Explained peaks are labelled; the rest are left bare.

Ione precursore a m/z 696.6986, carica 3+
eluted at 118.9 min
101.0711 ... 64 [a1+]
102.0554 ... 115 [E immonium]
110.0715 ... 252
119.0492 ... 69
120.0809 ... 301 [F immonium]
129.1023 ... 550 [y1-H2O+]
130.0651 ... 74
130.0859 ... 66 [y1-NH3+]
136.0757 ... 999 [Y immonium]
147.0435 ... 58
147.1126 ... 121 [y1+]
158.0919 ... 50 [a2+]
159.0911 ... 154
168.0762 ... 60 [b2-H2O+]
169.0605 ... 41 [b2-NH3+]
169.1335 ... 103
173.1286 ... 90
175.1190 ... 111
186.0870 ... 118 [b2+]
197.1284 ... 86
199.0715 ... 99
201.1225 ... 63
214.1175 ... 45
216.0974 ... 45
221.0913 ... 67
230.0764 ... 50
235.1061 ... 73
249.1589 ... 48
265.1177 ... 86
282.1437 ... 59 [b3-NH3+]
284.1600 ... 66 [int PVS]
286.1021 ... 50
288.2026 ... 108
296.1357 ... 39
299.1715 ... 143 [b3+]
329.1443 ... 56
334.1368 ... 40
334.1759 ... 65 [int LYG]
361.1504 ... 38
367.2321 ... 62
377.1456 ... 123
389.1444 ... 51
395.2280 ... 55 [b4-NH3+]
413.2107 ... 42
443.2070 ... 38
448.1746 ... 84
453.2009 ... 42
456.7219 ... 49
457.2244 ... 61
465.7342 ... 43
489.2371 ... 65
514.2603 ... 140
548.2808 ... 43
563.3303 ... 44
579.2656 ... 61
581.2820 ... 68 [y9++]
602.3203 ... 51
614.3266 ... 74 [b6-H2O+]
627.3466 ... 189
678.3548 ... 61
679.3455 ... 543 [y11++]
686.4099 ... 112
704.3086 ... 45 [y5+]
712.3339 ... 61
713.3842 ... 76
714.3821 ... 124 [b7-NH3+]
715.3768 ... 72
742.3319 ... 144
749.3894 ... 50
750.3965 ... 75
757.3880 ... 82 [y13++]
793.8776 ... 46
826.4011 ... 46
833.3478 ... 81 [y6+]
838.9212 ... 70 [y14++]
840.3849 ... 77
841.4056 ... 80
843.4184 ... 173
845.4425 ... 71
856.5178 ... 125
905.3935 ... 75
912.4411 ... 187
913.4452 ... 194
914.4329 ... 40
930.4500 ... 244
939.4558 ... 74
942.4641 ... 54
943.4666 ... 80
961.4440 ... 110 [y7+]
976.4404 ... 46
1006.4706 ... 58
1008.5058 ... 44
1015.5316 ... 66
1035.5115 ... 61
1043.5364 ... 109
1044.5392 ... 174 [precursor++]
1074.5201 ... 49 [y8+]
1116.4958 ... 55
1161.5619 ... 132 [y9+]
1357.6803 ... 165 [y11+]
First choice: QGLLYGVPVSLKEC[+57.0215]FSYK (secure)
Error: -1.0 ppm
Bonds covered: 11 of 17
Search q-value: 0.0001
Precursor neutral mass: 2087.074 Da
Stretches of unproven order: Q1-G2, G6-V7, P8-V9, C14-Y17

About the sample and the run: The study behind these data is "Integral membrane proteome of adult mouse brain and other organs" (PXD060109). Biological source: Mus musculus. Recorded for this sample: genotype: wild type; material: kidney; extract: integral membrane fraction (carbonate-extracted); time: adult. Proteins were digested with trypsin.